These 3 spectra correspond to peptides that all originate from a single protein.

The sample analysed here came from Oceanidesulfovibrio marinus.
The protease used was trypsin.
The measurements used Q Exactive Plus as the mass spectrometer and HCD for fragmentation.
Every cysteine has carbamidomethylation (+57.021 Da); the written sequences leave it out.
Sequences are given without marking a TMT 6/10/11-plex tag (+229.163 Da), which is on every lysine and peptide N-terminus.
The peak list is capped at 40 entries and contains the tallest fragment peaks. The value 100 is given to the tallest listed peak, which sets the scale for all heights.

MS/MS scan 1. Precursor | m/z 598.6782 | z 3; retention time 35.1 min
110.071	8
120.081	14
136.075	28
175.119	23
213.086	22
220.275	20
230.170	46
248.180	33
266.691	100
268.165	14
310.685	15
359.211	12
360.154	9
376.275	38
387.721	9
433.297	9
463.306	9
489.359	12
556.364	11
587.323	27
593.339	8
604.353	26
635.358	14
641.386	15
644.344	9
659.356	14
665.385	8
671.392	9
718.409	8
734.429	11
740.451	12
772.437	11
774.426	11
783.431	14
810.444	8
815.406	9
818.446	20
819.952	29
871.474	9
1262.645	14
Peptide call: ELDGINLYDKR
Confidence in the match: 99%
Peak assignments: 136.075 is Imm-Y | 175.119 is y1+ | 230.170 is intact tag | 266.691 is y2++ | 359.211 is b1+ | 587.323 is b3+ | 604.353 is y8++ | 644.344 is b4+ | 718.409 is y10++ | 871.474 is b6+ | 1262.645 is b9+

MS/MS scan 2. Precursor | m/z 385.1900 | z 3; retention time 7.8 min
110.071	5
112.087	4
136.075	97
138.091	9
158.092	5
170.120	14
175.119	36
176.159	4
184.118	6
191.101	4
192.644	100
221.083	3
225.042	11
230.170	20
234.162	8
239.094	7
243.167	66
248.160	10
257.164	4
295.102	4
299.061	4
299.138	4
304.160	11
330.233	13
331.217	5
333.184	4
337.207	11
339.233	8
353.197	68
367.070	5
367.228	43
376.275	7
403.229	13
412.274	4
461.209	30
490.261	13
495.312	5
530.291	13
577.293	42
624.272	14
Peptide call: HYYGNDR
Confidence in the match: 95%
Peak assignments: 110.071 is Imm-H | 112.087 is Imm-R-NH3 | 136.075 is Imm-Y | 158.092 is y1-NH3+ | 175.119 is y1+ | 184.118 is b1++ | 230.170 is intact tag | 339.233 is a1+ | 367.228 is b1+ | 461.209 is y4+ | 530.291 is b2+ | 624.272 is y5+

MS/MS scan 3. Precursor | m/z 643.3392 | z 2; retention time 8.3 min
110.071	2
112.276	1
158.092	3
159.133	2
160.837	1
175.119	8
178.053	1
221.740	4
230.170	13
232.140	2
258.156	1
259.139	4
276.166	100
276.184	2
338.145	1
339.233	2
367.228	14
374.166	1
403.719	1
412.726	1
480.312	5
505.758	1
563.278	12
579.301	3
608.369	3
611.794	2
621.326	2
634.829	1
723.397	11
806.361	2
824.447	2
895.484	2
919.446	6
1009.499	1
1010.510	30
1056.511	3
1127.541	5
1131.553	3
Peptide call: HIQDTADTR
Confidence in the match: 99%
Peak assignments: 110.071 is Imm-H | 158.092 is y1-NH3+ | 175.119 is y1+ | 230.170 is intact tag | 258.156 is y2-H2O+ | 259.139 is y2-NH3+ | 276.166 is y2+ | 339.233 is a1+ | 367.228 is b1+ | 374.166 is y3-NH3+ | 403.719 is b5-H2O++ | 412.726 is b5++ | 480.312 is b2+ | 505.758 is b7++ | 563.278 is y5+ | 608.369 is b3+ | 634.829 is p-NH3++ | 723.397 is b4+ | 806.361 is y7+ | 824.447 is b5+ | 895.484 is b6+ | 919.446 is y8+ | 1010.510 is b7+

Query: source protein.
Restriction endonuclease subunit R (E8L03_10900, A0ABX6NGR6).

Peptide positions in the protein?
ELDGINLYDKR (346-356), HYYGNDR (754-760), HIQDTADTR (829-837).

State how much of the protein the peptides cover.
Together they cover 27 out of 878 residues (3%).